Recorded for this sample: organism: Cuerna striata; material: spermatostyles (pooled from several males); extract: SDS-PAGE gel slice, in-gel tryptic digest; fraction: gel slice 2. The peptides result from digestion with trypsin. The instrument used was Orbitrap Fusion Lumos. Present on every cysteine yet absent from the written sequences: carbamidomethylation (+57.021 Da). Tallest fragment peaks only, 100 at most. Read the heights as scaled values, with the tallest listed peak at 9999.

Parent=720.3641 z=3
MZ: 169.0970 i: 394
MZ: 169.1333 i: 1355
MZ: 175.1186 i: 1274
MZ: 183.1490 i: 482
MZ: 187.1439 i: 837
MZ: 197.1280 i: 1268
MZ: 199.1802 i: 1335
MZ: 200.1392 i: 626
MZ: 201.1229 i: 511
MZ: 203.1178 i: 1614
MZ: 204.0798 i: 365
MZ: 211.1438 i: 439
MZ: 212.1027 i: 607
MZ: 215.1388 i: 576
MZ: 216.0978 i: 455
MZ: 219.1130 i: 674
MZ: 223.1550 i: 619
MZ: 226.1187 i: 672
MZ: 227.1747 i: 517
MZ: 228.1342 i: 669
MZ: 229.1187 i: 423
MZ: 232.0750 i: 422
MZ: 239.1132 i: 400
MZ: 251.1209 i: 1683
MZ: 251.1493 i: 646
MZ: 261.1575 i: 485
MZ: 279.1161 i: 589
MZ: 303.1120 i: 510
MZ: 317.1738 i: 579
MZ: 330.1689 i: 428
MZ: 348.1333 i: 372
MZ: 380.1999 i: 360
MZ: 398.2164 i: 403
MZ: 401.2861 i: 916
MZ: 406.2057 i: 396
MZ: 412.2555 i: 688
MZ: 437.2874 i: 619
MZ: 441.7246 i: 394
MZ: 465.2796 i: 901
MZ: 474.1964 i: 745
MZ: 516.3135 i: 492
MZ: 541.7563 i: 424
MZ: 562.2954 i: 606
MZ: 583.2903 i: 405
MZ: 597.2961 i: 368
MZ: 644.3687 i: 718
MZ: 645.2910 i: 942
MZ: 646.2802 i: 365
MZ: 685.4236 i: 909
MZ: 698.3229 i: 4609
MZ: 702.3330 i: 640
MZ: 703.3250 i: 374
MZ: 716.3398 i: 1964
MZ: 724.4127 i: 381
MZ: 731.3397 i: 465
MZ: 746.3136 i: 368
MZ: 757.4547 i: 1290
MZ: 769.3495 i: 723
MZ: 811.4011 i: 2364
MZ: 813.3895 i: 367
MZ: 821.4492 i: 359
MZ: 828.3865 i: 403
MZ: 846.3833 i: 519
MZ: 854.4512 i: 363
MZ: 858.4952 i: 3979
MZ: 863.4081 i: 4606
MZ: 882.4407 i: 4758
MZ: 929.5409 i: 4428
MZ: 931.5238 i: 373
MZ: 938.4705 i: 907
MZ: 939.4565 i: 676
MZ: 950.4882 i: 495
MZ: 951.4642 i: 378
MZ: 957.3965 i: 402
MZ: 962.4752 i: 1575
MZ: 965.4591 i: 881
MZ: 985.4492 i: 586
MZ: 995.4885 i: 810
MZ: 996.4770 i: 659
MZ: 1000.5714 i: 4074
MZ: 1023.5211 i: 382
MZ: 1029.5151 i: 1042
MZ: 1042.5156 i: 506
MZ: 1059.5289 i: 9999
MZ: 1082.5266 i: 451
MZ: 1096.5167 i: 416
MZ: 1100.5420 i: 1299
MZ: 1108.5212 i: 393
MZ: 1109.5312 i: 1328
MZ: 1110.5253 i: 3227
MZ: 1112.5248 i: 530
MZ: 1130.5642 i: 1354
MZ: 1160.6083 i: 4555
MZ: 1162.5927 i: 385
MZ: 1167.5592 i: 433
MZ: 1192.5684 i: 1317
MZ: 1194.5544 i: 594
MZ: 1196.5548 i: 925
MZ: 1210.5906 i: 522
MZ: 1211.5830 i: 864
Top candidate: HIFAGGDIAFAPVFANNNQR, high, 99%
Mods: none
Molecular formula: C98H143N29O27
Mass error: -0.2 ppm
Explained intensity: 36%
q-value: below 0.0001
Residues the ladder does not order: H1-I2, A4-G6, A15-Q19
Identified fragments:
* 175.1186 = y1
* 223.1550 = a2
* 251.1493 = b2
* 398.2164 = b3
* 406.2057 = b8^2
* 441.7246 = b9^2
* 583.2903 = b6
* 698.3229 = b7
* 716.3398 = y6
* 811.4011 = b8
* 846.3833 = y7-NH3
* 854.4512 = a9
* 863.4081 = y7
* 882.4407 = b9
* 962.4752 = y8
* 1029.5151 = b10
* 1059.5289 = y9
* 1082.5266 = b11-H2O
* 1100.5420 = b11
* 1130.5642 = y10